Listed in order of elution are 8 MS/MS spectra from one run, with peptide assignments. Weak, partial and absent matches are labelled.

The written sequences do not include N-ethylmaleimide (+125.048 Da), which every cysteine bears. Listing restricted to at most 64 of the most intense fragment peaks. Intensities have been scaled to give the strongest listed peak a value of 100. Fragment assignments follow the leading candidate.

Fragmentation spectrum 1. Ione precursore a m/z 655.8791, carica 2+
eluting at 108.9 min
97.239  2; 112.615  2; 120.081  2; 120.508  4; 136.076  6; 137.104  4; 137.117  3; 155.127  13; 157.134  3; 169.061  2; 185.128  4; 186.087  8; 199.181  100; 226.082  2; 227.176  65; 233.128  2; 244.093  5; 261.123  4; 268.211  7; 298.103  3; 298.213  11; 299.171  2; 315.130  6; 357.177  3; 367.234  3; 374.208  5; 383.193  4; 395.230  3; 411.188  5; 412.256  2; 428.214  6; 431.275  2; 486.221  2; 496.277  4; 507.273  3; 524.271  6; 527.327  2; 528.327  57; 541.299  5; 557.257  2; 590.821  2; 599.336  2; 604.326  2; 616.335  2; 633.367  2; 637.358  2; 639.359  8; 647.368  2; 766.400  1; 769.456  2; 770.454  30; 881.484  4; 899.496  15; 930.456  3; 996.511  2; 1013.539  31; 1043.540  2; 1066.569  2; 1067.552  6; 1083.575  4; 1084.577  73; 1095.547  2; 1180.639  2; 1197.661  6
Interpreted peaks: y1 +K[Label:13C(6)15N(2)] at 155.127, y2 +I at 268.211, y3 +Y at 431.275, y4 +P at 528.327, y6 +LE at 770.454, y7 +E at 899.496, y8 +N at 1013.539, y8(2+) at 507.273, y9 +A at 1084.577, y10 +L at 1197.661, y10(2+) at 599.336, b2 +LL at 227.176, b3 +A at 298.213, b4 +N at 412.256, b5 +E at 541.299, b9 at 1043.540, y1-H2O at 137.117, y5-H2O at 639.359, y7-H2O at 881.484, y8-NH3 at 996.511, y9-H2O at 1066.569, y9-NH3 at 1067.552, y10-NH3 at 1180.639, y10-NH3(2+) at 590.821, b4-NH3 at 395.230, b5-NH3 at 524.271, b6-NH3 at 637.358, b7-NH3 at 766.400, a2 at 199.181, parent-NH3(2+) at 647.368, int. LA-CO at 157.134, int. LA at 185.128, int. AN at 186.087, int. NE-H2O at 226.082, int. PY-CO at 233.128, int. NE at 244.093, int. PY at 261.123, int. LAN at 299.171, int. ANE at 315.130, int. NEL at 357.177, int. PYI at 374.208, int. LANE at 428.214, int. NELE at 486.221, imm. Y at 136.076
Putative peptide: LLANELEPYIK[Label:13C(6)15N(2)] (prob. 0.99)
Calculated monoisotopic mass: 1309.7373 Da

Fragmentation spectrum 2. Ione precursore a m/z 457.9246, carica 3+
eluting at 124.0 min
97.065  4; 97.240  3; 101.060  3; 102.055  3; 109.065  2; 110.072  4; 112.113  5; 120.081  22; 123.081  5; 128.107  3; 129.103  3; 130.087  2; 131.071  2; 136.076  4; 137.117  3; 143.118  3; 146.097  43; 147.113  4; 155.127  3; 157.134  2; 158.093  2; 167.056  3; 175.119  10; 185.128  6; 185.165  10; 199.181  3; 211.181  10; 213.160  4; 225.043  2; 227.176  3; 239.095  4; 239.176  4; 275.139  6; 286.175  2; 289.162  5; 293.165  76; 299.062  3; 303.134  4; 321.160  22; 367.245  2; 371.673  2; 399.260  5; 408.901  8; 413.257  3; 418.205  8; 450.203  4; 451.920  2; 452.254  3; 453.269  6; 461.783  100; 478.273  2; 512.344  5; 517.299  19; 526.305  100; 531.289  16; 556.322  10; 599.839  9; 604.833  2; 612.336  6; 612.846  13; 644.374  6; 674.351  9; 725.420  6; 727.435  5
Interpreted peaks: y1 +R at 175.119, y5 at 556.322, y7(2+) +IR at 413.257, y8(2+) +P at 461.783, y9(2+) +E at 526.305, y10(2+) +F at 599.839, b2 +[Delta:H(2)C(2)]-FF at 321.160, b3 +E at 450.203, y1-NH3 at 158.093, y8-NH3(2+) at 453.269, y9-H2O(2+) at 517.299, a1 at 146.097, a2 at 293.165, parent-H2O(3+) at 451.920, int. PIR at 367.245, imm. E at 102.055, imm. F at 120.081, parent-H2O(3+)+i at 452.254
Putative peptide: [Delta:H(2)C(2)]-FFEPIRPANVR (prob. 0.50)

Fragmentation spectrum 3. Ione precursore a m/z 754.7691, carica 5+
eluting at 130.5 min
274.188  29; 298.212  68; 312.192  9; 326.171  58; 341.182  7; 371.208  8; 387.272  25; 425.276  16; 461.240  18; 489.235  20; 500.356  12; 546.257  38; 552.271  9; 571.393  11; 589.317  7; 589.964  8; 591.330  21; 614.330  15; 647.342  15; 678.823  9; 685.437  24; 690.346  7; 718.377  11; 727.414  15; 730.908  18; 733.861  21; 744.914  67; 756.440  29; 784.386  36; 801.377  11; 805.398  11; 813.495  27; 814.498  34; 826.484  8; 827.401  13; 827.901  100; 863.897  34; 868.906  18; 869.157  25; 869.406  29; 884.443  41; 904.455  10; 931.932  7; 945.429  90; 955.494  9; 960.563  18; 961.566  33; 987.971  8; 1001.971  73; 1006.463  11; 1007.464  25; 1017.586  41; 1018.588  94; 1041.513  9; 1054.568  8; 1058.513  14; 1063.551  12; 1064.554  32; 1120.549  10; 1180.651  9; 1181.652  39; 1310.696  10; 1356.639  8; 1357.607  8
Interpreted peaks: y2 +IR[Label:13C(6)15N(4)] at 298.212, y5 +FSD at 647.342, y6 +A at 718.377, y7 +W at 904.455, y8 +H at 1041.513, y9(2+) +K[Label:13C(6)15N(2)] at 589.317, y11(2+) +SD at 690.346, y12(2+) +S at 733.861, y13(2+) +T at 784.386, y14(2+) +S at 827.901, y14(3+) at 552.271, y15(2+) +L at 884.443, y15(3+) at 589.964, y21(3+) at 805.398, b12 at 1356.639, b12(2+) at 678.823, b16(2+) at 863.897, b17(2+) +Y at 945.429, b18(2+) +L at 1001.971, b19(2+) +L at 1058.513
Putative peptide: CHEGPVTGLSLHPTGDYLLSTSSDK[Label:13C(6)15N(2)]HWAFSDIR[Label:13C(6)15N(4)] (prob. 0.90)
Calculated monoisotopic mass: 3768.7961 Da | Species: Drosophila melanogaster

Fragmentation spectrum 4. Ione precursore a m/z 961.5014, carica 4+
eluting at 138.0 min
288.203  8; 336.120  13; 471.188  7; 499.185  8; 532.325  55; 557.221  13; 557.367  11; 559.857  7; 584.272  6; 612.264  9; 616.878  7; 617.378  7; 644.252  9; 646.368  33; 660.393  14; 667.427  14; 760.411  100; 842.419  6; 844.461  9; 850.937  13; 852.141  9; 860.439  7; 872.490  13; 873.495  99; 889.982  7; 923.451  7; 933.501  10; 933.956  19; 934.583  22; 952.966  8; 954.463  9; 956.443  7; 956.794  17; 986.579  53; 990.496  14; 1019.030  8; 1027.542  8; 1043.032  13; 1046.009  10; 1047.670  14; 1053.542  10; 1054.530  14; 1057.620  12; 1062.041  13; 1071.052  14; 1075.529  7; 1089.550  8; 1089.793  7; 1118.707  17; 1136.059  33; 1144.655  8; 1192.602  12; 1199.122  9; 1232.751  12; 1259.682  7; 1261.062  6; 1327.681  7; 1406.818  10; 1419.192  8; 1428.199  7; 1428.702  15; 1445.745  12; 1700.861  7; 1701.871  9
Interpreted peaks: y2 +LR at 288.203, y4 +PF at 532.325, y5 +N at 646.368, y6 +N at 760.411, y7 +L at 873.495, y8 +L at 986.579, y9 +A at 1057.620, y10 +S at 1144.655, y11 +D at 1259.682, y13 +GE at 1445.745, y16 +PSA at 1700.861, y16(2+) at 850.937, b7 at 667.427, b10 +PAV at 934.583, b11 +L at 1047.670, b12 +A at 1118.707, b12(2+) at 559.857, b13 +N at 1232.751, b13(2+) at 616.878, b14(2+) +S at 660.393, b15 +S at 1406.818, b19(2+) at 889.982, b20(2+) +S at 933.501, b22(2+) +ST at 1027.542, b23(2+) +S at 1071.052, b31(2+) at 1428.199, y13-NH3 at 1428.702, y16-NH3(2+) at 842.419, b22-NH3(2+) at 1019.030, b23-H2O(2+) at 1062.041, b31-H2O(2+) at 1419.192, int. PSAGED at 557.221, b13(2+)+i at 617.378, y16+i at 1701.871
Putative peptide: LGGAVLRPAVLANSSGSNNSSTSPSAGEDSALLNNPFLR via the M+2 peak (prob. 0.99)
Calculated monoisotopic mass: 3839.9402 Da | Species: Drosophila melanogaster

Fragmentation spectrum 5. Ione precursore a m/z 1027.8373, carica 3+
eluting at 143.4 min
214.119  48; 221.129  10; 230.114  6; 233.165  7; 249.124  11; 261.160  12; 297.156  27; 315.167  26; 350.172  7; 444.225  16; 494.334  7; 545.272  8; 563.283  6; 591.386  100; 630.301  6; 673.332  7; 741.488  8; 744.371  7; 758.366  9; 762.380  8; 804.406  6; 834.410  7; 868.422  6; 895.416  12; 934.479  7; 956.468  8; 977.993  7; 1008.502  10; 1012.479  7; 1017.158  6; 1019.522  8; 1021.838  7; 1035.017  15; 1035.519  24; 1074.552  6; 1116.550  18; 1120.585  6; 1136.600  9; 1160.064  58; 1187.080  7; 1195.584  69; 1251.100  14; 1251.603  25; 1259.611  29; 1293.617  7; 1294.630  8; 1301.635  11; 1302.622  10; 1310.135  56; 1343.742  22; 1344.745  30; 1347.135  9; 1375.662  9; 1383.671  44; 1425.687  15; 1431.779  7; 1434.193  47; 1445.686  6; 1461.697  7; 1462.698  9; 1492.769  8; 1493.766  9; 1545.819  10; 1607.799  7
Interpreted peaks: y4 at 630.301, y5 +Q at 758.366, y6 +H at 895.416, y7 +L at 1008.502, y8 +K at 1136.600, y11 +LQD at 1492.769, y12 +D at 1607.799, y12(2+) at 804.406, y14(2+) +FI at 934.479, y15(2+) +S at 977.993, y16(2+) +N at 1035.017, y17(2+) +Y at 1116.550, y18(2+) +S at 1160.064, y19(2+) +A at 1195.584, y20(2+) +Q at 1259.611, y21(2+) +T at 1310.135, y22(2+) +F at 1383.671, y23(2+) +T at 1434.193, y23(3+) at 956.468, b2 +NV at 214.119, b3 +T at 315.167, b5 +FT at 563.283, b7 +QA at 762.380, b9 +SY at 1012.479, y19-NH3(2+) at 1187.080, y20-NH3(2+) at 1251.100, y21-NH3(2+) at 1301.635, y23-NH3(2+) at 1425.687, b3-H2O at 297.156, b4-H2O at 444.225, b5-H2O at 545.272, b6-H2O at 673.332, b7-H2O at 744.371, int. TF-CO at 221.129, int. TQ at 230.114, int. FI-CO at 233.165, int. TF at 249.124, int. FI at 261.160, int. TFT at 350.172, y16(2+)+i at 1035.519, y20-NH3(2+)+i at 1251.603, y11+i at 1493.766
Putative peptide: NVTFTQASYNSFIDLQDKLHQNICR via the M+1 peak (prob. 0.99)
Calculated monoisotopic mass: 3079.4822 Da | Species: Drosophila melanogaster

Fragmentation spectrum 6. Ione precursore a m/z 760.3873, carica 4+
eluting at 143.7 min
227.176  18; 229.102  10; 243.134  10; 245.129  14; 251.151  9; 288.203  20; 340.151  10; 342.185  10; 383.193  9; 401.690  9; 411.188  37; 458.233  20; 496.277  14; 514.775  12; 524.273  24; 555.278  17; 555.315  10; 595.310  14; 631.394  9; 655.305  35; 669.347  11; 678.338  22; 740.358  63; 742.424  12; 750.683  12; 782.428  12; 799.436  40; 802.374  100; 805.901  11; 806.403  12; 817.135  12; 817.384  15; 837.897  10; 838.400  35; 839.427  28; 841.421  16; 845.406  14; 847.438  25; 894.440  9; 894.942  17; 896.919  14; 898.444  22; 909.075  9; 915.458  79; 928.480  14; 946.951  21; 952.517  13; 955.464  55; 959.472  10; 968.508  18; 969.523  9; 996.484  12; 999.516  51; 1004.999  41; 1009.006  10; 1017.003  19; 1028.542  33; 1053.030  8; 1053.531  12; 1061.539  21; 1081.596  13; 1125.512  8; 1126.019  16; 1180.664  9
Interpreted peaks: y5 at 669.347, y6 +L at 782.428, y7 +W at 968.508, y8 +L at 1081.596, y9 +V at 1180.664, y13(2+) at 805.901, y14(2+) +A at 841.421, y15(2+) +N at 898.444, y16(2+) +N at 955.464, y17(2+) +V at 1004.999, y18(2+) +L at 1061.539, b2 +HL at 251.151, b6 at 655.305, b7 +F at 802.374, b7(2+) at 401.690, b8 +I at 915.458, b8(2+) at 458.233, b9 +L at 1028.542, b9(2+) at 514.775, y16-NH3(2+) at 946.951, y17-NH3(2+) at 996.484, y18-NH3(2+) at 1053.030, int. IL at 227.176, y13(2+)+i at 806.403, y18-NH3(2+)+i at 1053.531
Putative peptide: HLTSSEFILVNNADEADVLWLTHHFK via the M+2 peak (prob. 0.99)
Calculated monoisotopic mass: 3035.5141 Da | Species: Drosophila melanogaster

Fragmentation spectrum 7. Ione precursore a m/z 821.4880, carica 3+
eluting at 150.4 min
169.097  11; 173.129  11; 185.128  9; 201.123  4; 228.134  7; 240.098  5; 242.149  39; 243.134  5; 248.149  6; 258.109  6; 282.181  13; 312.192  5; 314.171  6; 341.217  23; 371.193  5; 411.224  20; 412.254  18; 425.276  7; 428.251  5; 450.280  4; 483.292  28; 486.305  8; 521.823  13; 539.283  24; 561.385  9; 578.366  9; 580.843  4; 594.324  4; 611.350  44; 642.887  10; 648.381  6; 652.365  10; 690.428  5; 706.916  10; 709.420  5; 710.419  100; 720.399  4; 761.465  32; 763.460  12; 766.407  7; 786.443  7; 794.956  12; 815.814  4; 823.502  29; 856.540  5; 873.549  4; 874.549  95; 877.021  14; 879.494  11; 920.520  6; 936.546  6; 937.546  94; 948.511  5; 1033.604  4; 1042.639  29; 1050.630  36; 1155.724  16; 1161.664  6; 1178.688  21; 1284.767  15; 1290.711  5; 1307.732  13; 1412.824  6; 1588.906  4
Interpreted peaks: y2 +GR[Label:13C(6)15N(4)] at 242.149, y3 +V at 341.217, y4 +A at 412.254, y5 +A at 483.292, y6 +Q at 611.350, y7 +V at 710.419, y8 +I at 823.502, y9 +N at 937.546, y10 +L at 1050.630, y11 +Q at 1178.688, y12 +E at 1307.732, y15 +PAL at 1588.906, y15(2+) at 794.956, b2 +LA at 185.128, b3 +E at 314.171, b4 +K[Label:13C(6)15N(2)] at 450.280, b6 +PT at 648.381, b7 +I at 761.465, b8 +I at 874.549, b9(2+) +P at 486.305, b10 +A at 1042.639, b10(2+) at 521.823, b11 +L at 1155.724, b11(2+) at 578.366, b12 +E at 1284.767, b12(2+) at 642.887, b13 +Q at 1412.824, b13(2+) at 706.916, b14(2+) +L at 763.460, b16(2+) +NI at 877.021, y6-NH3 at 594.324, y9-NH3 at 920.520, y10-NH3 at 1033.604, y11-NH3 at 1161.664, y12-NH3 at 1290.711, y15-NH3(2+) at 786.443, b8-H2O at 856.540, parent-NH3(3+) at 815.814, int. PA at 169.097, int. LN at 228.134, int. EQ-H2O at 240.098, int. LE at 243.134, int. EQ at 258.109, int. IPA at 282.181, int. PTI at 312.192, int. LEQ at 371.193, int. PALE at 411.224, int. PTII at 425.276, int. PALEQ at 539.283, int. PALEQL at 652.365
Putative peptide: LAEK[Label:13C(6)15N(2)]PTIIPALEQLNIVQAAVGR[Label:13C(6)15N(4)] (prob. 0.99)
Calculated monoisotopic mass: 2461.4387 Da | Species: Drosophila melanogaster

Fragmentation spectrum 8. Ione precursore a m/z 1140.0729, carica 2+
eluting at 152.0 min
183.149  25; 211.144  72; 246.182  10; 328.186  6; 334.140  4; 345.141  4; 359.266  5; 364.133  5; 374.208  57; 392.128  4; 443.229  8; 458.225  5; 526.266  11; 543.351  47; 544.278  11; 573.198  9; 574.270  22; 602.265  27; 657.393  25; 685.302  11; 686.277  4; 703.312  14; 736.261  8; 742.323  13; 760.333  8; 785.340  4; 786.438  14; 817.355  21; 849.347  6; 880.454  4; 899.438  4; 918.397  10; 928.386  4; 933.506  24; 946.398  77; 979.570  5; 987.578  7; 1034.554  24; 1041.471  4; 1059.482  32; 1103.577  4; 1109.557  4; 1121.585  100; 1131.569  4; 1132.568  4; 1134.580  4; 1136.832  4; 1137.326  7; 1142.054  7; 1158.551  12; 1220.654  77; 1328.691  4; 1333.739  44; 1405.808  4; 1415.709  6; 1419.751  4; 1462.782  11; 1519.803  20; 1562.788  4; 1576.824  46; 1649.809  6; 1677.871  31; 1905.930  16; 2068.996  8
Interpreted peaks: y2 +VK at 246.182, y3 +L at 359.266, y5 +PS at 543.351, y6 +N at 657.393, y7 +E at 786.438, y8 +F at 933.506, y9 +T at 1034.554, y10 +S at 1121.585, y11 +V at 1220.654, y12 +I at 1333.739, y13 +E at 1462.782, y14 +G at 1519.803, y15 +G at 1576.824, y16 +T at 1677.871, y17 +C at 1905.930, y18 +Y at 2068.996, b2 +[Delta:H(2)C(2)]-LA at 211.144, b3 +Y at 374.208, b4 +C at 602.265, b5 +T at 703.312, b6 +G at 760.333, b7 +G at 817.355, b8 +E at 946.398, b9 +I at 1059.482, b10 +V at 1158.551, y10-H2O at 1103.577, b5-H2O at 685.302, b6-H2O at 742.323, b8-H2O at 928.386, b9-H2O at 1041.471, a2 at 183.149, a4 at 574.270, int. TGGE at 345.141, int. YC-CO at 364.133, int. YC at 392.128
Putative peptide: [Delta:H(2)C(2)]-LAYCTGGEIVSTFENPSLVK (prob. 0.85)
Calculated monoisotopic mass: 2278.1191 Da | Species: Drosophila melanogaster

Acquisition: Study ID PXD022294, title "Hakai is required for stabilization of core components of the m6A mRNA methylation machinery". Sample origin: Drosophila melanogaster. Experimental condition: strain: S2R+; material: cells; silac mix: Hakai knockdown (heavy) vs lacZ control knockdown (light), forward. Peptides were produced with trypsin as the protease. Which instrument and fragmentation? Q Exactive Plus and HCD.